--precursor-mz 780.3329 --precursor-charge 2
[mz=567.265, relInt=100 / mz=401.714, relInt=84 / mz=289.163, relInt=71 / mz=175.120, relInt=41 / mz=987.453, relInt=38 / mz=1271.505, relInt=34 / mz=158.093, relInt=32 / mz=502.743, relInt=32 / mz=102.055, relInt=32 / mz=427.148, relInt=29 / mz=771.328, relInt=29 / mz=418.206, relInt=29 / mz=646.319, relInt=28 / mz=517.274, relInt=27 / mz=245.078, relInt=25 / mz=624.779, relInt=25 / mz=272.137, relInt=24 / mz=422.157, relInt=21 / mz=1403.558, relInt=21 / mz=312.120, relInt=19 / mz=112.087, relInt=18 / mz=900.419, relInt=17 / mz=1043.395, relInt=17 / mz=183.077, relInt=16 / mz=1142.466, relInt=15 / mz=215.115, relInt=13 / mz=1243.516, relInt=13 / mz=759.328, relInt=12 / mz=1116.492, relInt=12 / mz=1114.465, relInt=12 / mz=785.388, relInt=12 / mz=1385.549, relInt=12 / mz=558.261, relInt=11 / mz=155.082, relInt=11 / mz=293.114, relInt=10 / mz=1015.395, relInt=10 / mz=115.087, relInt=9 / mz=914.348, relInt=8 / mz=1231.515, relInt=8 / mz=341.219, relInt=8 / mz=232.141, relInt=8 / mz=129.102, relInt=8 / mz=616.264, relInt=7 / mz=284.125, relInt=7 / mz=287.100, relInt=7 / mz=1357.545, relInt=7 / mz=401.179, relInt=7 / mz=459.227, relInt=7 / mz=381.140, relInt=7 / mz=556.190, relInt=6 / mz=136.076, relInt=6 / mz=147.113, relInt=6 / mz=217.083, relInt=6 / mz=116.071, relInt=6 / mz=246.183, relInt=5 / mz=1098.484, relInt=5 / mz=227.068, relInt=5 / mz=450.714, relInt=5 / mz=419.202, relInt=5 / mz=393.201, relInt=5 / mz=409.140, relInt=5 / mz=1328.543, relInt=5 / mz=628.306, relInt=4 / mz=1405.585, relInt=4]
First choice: [-17.0265]-QAEDESDREVEGGR, 99%
Mods: cyclisation to pyroglutamate on the N-terminus | Chemical formula: C60H94N20O29 | Theoretical neutral mass: 1558.6496 Da | Bonds covered: 12 of 13 | Measured neutral mass: 1558.651 Da
Identified fragments:
| m/z | ion |
|---|---|
| 175.120 | y1 |
| 232.141 | y2 |
| 289.163 | y3 |
| 418.206 | y4 |
| 517.274 | y5 |
| 646.319 | y6 |
| 401.714 | y7++ |
| 459.227 | y8++ |
| 502.743 | y9++ |
| 567.265 | y10++ |
| 624.779 | y11++ |
| 183.077 | b2 |
| 312.120 | b3 |
| 427.148 | b4 |
| 556.190 | b5 |
| 914.348 | b8 |
| 1043.395 | b9 |
| 1142.466 | b10 |
| 1271.505 | b11 |
| 1385.549 | b13 |
| 158.093 | y1-NH3 |
| 215.115 | y2-NH3 |
| 272.137 | y3-NH3 |
| 401.179 | y4-NH3 |
| 628.306 | y6-H2O |
| 785.388 | y7-NH3 |
| 393.201 | y7-NH3++ |
| 900.419 | y8-NH3 |
| 450.714 | y8-NH3++ |
| 987.453 | y9-NH3 |
| 1116.492 | y10-NH3 |
| 558.261 | y10-H2O++ |
| 1231.515 | y11-NH3 |
| 616.264 | y11-NH3++ |
| 409.140 | b4-H2O |
| 155.082 | a2 |
| 284.125 | a3 |
| 1015.395 | a9 |
| 1114.465 | a10 |
| 1243.516 | a11 |
| 771.328 | parent-H2O++ |
| 217.083 | internal ES |
| 227.068 | internal ED-H2O |
| 245.078 | internal ED |
| 102.055 | immonium E |
| 112.087 | immonium R-NH3 |

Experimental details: Experimental condition: organism: human gut metagenome; material: feces; clinical group: healthy. The digesting enzyme was trypsin. Fragmentation: HCD; instrument: orbitrap.